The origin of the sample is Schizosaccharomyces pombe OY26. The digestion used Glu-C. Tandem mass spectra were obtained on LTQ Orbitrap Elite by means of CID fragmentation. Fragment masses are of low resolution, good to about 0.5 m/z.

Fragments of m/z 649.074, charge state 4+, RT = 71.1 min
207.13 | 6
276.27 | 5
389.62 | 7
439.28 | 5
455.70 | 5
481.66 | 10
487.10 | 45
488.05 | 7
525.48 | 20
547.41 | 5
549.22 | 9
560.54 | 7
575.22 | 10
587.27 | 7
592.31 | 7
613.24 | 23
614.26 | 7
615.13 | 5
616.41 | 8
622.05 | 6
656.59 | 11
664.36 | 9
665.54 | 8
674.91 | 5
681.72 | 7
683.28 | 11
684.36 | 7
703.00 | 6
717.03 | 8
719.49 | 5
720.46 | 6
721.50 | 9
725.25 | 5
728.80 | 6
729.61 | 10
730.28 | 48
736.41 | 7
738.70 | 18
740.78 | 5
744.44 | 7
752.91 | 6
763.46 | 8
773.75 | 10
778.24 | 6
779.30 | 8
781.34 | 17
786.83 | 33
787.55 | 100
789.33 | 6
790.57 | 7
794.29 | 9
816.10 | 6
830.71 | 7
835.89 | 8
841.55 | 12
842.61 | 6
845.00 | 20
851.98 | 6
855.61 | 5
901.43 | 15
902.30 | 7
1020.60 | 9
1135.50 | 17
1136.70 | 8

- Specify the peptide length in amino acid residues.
  The peptide has 23 residues.

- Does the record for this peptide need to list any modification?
  Negative.

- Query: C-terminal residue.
  That is glutamate (E).

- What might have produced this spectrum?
  AYSLRNSLDDPNLKDKVDASDKE [0.99]

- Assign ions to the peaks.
  276.27: y2, 549.22: y5, 664.36: y6, 763.46: y7, 487.10: y13+++, 787.55: y14++, 525.48: y14+++, 845.00: y15++, 901.43: y16++, 841.55: y22+++, 1020.60: b9, 1135.50: b10, 794.29: b14++, 851.98: b15++, 773.75: b21+++, 207.13: a2, 730.28: y13++ or b13++

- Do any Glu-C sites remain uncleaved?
  Missed cleavages: none.

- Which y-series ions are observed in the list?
  y2, y5, y6, y7, y13, y14, y15, y16 and y22.